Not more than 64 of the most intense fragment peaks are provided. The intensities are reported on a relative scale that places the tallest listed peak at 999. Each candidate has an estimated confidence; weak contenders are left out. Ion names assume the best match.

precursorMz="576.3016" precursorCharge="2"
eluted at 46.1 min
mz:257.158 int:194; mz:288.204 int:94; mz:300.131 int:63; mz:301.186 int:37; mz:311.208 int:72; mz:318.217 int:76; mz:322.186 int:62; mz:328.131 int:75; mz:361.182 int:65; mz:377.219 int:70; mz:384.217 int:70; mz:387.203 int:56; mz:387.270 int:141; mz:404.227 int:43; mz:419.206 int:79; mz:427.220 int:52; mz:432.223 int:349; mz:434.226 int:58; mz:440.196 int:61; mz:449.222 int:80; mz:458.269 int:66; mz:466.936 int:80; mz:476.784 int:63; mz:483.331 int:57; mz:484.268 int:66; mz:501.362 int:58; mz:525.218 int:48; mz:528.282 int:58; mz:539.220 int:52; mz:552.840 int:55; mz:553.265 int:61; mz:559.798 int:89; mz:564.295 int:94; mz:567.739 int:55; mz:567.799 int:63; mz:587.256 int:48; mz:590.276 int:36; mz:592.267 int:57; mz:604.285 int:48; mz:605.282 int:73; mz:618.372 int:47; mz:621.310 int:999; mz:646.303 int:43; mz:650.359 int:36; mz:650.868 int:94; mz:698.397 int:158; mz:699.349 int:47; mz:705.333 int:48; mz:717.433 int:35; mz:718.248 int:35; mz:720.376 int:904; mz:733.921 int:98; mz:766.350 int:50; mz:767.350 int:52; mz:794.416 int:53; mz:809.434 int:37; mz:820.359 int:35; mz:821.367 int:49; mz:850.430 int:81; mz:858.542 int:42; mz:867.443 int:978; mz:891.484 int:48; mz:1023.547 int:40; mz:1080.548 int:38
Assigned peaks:
* 322.186 = y2 +FR
* 564.295 = y4 +QN
* 621.310 = y5 +G
* 720.376 = y6 +V
* 867.443 = y7 +F
* 434.226 = y7^2
* 1023.547 = y9 +GV
* 1080.548 = y10 +G
* 432.223 = b5
* 419.206 = y3-17
* 604.285 = y5-17
* 850.430 = y7-17
* 699.349 = b8-17
* 404.227 = a5
* 300.131 = internal GQN
Call: AGGVFVGQNFR
P(correct): 0.99
Mods: none | Elemental formula: C52H78N16O14 | Calculated mass: 1150.5883 Da | Precursor mass error: +0.3 ppm | Intensity explained: 55% | Bond coverage: 7 of 10 | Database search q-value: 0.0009 | Source protein: Uncharacterized protein (SAMN05444388_11024, A0A1M5SJK3) | Stretches of unproven order: G3-V4, Q8-N9, F10-R11

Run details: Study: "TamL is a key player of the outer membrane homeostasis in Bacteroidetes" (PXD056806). The sample was obtained from Flavobacterium johnsoniae. Recorded for this sample: medium: CYE medium. Proteins were cut into peptides with trypsin. The spectra were recorded on timsTOF Pro.